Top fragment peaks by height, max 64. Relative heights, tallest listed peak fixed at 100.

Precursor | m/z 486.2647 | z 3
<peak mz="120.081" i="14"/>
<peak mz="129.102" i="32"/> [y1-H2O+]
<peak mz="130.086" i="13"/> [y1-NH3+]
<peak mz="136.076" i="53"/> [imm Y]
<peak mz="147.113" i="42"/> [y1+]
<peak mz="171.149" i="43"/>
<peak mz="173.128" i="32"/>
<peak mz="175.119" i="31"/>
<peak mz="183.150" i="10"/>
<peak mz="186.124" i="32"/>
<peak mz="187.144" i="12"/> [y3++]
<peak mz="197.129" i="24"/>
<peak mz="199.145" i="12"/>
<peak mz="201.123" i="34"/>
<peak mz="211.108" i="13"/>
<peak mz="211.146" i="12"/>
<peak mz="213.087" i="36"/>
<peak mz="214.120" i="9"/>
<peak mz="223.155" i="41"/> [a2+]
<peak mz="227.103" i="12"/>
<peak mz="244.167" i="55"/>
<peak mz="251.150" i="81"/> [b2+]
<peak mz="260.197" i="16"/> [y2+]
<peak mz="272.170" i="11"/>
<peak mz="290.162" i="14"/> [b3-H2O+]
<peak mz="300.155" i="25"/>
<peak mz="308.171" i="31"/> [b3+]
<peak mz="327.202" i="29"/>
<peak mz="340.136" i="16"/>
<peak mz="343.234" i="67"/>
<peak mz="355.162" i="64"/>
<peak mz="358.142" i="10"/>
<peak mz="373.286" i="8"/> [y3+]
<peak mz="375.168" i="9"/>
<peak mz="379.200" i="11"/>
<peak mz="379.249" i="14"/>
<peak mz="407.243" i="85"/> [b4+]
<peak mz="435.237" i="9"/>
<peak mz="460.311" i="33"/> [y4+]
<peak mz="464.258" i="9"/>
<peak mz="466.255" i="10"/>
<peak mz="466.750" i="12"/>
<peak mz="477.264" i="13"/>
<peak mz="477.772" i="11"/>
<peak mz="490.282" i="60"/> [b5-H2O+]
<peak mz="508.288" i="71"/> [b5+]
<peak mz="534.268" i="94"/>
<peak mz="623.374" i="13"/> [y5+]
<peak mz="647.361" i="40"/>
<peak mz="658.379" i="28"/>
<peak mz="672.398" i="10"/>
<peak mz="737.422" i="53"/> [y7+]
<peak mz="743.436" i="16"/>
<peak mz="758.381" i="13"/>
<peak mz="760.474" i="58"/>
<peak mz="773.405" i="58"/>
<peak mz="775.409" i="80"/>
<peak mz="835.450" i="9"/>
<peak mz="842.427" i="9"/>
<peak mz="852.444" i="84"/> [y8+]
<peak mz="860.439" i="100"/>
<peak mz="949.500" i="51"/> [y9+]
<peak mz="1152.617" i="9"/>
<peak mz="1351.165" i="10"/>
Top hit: HLGVTPDGGYSLIK
Est. probability: 0.99
Competing matches: none
Modified residues: none; Chemical formula: C66H105N17O20; Mass error: +0.1 ppm; Matched intensity: 39%; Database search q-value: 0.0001; Source protein: Translin-associated factor X-interacting protein 1-like (LOC113505361, A0A7E5WU74); Location: 78-91; Species: Trichoplusia ni; Observed mass: 1455.772 Da; Stretches of unproven order: H1-L2

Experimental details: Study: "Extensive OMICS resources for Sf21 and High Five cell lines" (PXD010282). The study's record names Spodoptera frugiperda and Trichoplusia ni. Experimental condition: strain: High Five; material: cells; extract: tryptic peptides, high pH reversed-phase prefractionated; method: MaxQuant Andromeda peak list, HCD FTMS. Protease for the digest: trypsin. The peak lists were processed by MaxQuant, which moves fragments of known charge to their 1+ m/z.